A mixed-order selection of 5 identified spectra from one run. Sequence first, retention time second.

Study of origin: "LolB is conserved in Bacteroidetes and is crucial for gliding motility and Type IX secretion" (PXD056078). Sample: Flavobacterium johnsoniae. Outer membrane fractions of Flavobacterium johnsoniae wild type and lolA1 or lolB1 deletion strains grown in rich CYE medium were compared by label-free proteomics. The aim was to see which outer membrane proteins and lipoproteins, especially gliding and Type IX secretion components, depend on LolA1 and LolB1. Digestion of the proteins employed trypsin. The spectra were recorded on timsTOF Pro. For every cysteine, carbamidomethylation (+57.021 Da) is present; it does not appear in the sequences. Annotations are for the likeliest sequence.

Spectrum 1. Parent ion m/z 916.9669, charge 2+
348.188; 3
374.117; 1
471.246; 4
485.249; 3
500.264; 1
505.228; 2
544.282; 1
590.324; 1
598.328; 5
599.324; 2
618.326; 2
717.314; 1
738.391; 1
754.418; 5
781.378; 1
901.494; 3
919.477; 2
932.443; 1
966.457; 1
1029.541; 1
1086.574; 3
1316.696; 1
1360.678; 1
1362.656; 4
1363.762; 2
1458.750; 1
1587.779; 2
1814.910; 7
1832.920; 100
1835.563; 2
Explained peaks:
mz,ion
348.188,y(3)
485.249,y(4)
598.328,y(5)
754.418,y(7)
901.494,y(8)
1029.541,y(9)
1086.574,y(10)
1362.656,y(12)
738.391,y(13)²⁺
471.246,b(4)
932.443,b(8)
1458.750,y(13)-NH3
1587.779,y(14)-NH3
1832.920,precursor
505.228,internal DELF
Possible sequences:
#1 IDELFEGQFGVIHSNK (prob. 99%)
Elution time: 40.3 minutes

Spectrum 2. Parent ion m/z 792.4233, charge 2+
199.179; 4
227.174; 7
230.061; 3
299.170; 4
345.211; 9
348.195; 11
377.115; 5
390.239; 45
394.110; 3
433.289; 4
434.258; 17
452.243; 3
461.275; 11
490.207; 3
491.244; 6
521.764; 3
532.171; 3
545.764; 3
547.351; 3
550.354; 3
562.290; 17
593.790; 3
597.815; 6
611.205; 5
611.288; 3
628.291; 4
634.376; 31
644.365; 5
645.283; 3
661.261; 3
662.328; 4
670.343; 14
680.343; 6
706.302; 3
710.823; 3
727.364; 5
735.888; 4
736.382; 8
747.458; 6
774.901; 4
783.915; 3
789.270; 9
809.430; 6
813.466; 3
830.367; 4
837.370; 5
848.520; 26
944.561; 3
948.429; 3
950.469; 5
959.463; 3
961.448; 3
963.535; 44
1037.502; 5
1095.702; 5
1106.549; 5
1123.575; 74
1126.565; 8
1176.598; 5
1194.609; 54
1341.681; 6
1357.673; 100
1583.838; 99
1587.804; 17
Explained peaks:
mz,ion
434.258,y(4)
547.351,y(5)
634.376,y(6)
747.458,y(7)
848.520,y(8)
963.535,y(9)
1123.575,y(10)
562.290,y(10)²⁺
1194.609,y(11)
597.815,y(11)²⁺
1357.673,y(12)
735.888,y(13)²⁺
227.174,b(2)
390.239,b(3)
461.275,b(4)
837.370,b(7)
950.469,b(8)
1037.502,b(9)
1106.549,y(10)-NH3
1176.598,y(11)-H2O
670.343,y(12)-H2O²⁺
727.364,y(13)-NH3²⁺
199.179,a(2)
783.915,precursor-NH3²⁺
1583.838,precursor
348.195,internal LYA
377.115,internal CDT
Possible sequences:
#1 ILYACDTLSLSSIK (prob. 99%)
Elution time: 42.5 minutes

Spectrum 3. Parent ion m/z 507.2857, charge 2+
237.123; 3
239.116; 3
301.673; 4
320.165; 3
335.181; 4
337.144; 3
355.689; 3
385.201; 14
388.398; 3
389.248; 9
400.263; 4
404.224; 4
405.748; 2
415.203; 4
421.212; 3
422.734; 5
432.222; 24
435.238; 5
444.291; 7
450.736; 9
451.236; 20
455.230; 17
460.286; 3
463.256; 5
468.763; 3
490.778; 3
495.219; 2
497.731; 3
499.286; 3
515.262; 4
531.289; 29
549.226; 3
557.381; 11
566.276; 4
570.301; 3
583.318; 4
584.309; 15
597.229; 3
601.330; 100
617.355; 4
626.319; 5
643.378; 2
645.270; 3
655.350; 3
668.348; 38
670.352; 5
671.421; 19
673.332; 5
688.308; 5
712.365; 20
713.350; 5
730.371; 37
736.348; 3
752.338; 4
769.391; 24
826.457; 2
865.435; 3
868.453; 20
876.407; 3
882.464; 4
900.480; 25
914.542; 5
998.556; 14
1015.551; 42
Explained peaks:
mz,ion
389.248,y(3)
601.330,y(5)
730.371,y(6)
900.480,y(8)
450.736,y(8)²⁺
583.318,y(5)-H2O
584.309,y(5)-NH3
712.365,y(6)-H2O
713.350,y(6)-NH3
882.464,y(8)-H2O
Possible sequences:
#1 LGIEPDNKK (prob. 95%)
Elution time: 14.1 minutes

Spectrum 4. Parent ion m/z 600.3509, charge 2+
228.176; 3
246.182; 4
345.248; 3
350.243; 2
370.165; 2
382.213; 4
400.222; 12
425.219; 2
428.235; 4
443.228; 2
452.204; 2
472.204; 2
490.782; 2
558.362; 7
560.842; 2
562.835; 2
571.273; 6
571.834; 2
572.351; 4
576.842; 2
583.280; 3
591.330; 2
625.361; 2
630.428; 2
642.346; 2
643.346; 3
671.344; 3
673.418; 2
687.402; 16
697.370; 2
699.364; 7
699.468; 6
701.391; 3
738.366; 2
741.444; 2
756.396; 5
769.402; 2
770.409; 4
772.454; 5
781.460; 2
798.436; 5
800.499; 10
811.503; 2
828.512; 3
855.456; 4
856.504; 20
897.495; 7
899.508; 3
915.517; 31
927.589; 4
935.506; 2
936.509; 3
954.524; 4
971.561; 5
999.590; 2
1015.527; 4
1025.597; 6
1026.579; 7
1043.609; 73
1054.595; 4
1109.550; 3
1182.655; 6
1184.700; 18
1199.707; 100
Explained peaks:
mz,ion
246.182,y(2)
345.248,y(3)
558.362,y(5)
687.402,y(6)
800.499,y(7)
915.517,y(8)
1043.609,y(9)
571.834,y(10)²⁺
400.222,b(4)
642.346,b(6)
756.396,b(7)
855.456,b(8)
428.235,b(8)²⁺
954.524,b(9)
897.495,y(8)-H2O
1025.597,y(9)-H2O
1026.579,y(9)-NH3
562.835,y(10)-H2O²⁺
382.213,b(4)-H2O
738.366,b(7)-H2O
936.509,b(9)-H2O
1199.707,precursor
472.204,internal DLEN
Possible sequences:
#1 GVKDLENVVVK (prob. 99%)
Elution time: 28.3 minutes

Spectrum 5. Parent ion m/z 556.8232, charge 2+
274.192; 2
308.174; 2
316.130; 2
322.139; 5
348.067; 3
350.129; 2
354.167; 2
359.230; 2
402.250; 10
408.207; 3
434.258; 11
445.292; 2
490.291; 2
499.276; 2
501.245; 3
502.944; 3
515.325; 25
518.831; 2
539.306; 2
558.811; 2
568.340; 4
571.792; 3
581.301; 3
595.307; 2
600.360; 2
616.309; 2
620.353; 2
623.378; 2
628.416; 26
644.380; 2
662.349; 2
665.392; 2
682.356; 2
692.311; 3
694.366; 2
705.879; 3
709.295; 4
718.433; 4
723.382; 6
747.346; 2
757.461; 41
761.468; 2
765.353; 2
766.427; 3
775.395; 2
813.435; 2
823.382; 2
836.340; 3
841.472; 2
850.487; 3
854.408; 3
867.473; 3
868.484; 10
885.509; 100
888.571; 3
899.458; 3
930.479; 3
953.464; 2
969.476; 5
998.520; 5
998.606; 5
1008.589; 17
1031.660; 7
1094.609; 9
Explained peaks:
mz,ion
274.192,y(2)
402.250,y(3)
515.325,y(4)
628.416,y(5)
757.461,y(6)
885.509,y(7)
998.606,y(8)
868.484,y(7)-NH3
434.258,y(7)-H2O²⁺
581.301,b(5)-NH3
694.366,b(6)-NH3
Possible sequences:
#1 NIQELLQVR (prob. 99%)
Elution time: 39.2 minutes